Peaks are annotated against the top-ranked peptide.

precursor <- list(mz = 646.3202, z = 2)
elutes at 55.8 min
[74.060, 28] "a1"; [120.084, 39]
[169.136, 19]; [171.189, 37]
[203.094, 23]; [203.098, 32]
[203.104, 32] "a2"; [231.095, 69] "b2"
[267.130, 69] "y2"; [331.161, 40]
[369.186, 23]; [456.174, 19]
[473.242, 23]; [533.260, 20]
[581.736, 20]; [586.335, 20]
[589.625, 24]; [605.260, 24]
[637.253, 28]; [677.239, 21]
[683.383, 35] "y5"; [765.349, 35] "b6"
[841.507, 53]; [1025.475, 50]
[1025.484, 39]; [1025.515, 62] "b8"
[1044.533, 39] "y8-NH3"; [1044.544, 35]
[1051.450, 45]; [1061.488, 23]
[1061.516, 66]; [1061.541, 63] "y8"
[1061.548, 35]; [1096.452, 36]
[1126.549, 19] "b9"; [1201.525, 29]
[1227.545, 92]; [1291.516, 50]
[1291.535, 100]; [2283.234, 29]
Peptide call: TENTYRFLTF, 0.99
PTMs: none | Calculated mass: 1290.6245 Da | Error: +1.1 ppm | Share of listed intensity explained: 29% | Bond coverage: 5 of 9 | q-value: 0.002 | Source protein: Small subunit processome component 20 homolog (UTP20, O75691) | Order not shown by the fragments: T1-E2, N3-Y5, F7-L8

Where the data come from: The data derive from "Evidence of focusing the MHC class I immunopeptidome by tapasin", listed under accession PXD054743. The sample originates from Homo sapiens. The sample: strain: LCL 721.220; material: B-lymphoblast cell line; genotype: HLA-B*44:05 with tapasin; extract: MHC class I immunoaffinity purified peptides, acid eluted; fraction: 1. Measurement was carried out with no protease digestion. MS instrument: TripleTOF 5600.